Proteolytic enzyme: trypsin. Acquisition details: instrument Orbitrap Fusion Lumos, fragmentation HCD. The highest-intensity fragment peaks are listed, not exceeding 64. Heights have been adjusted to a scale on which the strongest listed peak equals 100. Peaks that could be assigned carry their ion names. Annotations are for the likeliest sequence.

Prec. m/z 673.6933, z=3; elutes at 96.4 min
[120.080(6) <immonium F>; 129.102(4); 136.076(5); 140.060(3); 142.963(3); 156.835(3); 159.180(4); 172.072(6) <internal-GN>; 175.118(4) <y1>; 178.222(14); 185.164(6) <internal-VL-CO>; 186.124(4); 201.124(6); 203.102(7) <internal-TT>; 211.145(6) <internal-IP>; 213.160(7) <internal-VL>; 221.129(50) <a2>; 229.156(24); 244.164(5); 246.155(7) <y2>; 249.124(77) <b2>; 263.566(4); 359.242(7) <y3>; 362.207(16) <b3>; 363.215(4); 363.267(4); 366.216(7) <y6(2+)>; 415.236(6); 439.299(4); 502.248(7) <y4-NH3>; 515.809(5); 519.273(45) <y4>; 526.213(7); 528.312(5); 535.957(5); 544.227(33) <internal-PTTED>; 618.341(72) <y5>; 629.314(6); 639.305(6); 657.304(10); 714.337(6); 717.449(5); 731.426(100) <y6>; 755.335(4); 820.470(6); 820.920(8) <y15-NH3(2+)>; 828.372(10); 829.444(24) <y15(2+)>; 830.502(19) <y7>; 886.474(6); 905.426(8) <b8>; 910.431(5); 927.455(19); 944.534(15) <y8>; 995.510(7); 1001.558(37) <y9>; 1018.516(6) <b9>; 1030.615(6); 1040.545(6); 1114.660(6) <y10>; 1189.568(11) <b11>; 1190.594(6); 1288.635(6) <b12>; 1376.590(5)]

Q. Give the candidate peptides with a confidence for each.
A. TFIPTTEDIGNVLVC(cam)LAR (prob. 0.99)